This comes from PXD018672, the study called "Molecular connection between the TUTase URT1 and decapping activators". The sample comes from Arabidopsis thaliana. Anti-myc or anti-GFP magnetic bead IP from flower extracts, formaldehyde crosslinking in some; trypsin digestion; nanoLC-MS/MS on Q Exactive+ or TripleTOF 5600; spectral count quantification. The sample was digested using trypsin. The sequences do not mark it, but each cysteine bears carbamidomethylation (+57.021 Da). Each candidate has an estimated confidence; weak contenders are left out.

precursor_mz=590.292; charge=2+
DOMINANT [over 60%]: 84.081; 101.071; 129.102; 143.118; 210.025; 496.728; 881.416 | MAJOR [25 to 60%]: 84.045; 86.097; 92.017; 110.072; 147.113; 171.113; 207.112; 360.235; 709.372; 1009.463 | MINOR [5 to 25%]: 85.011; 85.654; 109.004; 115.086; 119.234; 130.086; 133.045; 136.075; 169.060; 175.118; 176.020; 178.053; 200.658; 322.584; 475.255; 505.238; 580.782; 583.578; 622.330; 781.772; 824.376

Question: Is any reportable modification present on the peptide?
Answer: No reportable modification.

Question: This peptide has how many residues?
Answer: Residue count: 11.

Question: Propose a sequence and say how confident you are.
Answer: GLQGDSFDGRK
Estimated confidence: 99%

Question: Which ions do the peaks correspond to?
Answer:
mz,ion
143.12,a2
101.07,immonium Q
129.10,y1-H2O
881.42,y8
496.73,y9-NH3²⁺
84.08,immonium K-NH3
171.11,b2
86.10,immonium L/I
360.24,y3
84.05,immonium Q-NH3
147.11,y1
1009.46,y9
709.37,y6
622.33,y5
824.38,y7
130.09,y1-NH3
475.26,y4
505.24,y9²⁺

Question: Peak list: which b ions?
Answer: b2.

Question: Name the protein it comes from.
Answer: Probable beta-D-xylosidase 7 (BXL7, Q9SGZ5), residues 186 to 196 (shared; other genes: 2).

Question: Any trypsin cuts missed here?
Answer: The count is 1, after R10.